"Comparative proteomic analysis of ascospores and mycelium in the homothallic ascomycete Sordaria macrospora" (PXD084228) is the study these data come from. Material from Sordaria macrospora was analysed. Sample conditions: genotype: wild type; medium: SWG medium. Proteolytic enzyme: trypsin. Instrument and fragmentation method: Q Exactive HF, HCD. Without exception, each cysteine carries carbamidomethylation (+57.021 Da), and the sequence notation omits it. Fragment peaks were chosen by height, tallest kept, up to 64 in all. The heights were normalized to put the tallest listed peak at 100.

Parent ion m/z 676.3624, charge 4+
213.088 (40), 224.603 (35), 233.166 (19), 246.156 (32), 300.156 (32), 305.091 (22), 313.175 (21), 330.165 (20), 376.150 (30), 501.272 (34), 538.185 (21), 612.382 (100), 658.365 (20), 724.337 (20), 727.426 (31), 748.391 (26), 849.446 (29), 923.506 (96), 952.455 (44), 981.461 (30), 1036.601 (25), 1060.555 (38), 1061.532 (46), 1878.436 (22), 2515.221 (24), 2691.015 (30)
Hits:
* LRTETFTPDYISEIISSHPQLVR [90%]
Calculated monoisotopic mass: 2701.4075 Da
Precursor error: +4.8 ppm
Intensity explained: 42%
Bonds covered: 6 of 22
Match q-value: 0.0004
Protein's organism: Sordaria macrospora
Order taken from the database: L1-F6, P8-D9, Y10-I14, S16-H18, P19-R23
Assigned peaks:
213.088 40 ?
224.603 35 ?
233.166 19 ?
246.156 32 ?
300.156 32 ?
305.091 22 ?
313.175 21 ?
330.165 20 int ISE
376.150 30 int PDY
501.272 34 ?
538.185 21 ?
612.382 100 y5
658.365 20 ?
724.337 20 ?
727.426 31 ?
748.391 26 b6
849.446 29 b7
923.506 96 y8
952.455 44 ?
981.461 30 ?
1036.601 25 y9
1060.555 38 ?
1061.532 46 b9
1878.436 22 ?
2515.221 24 ?
2691.015 30 ?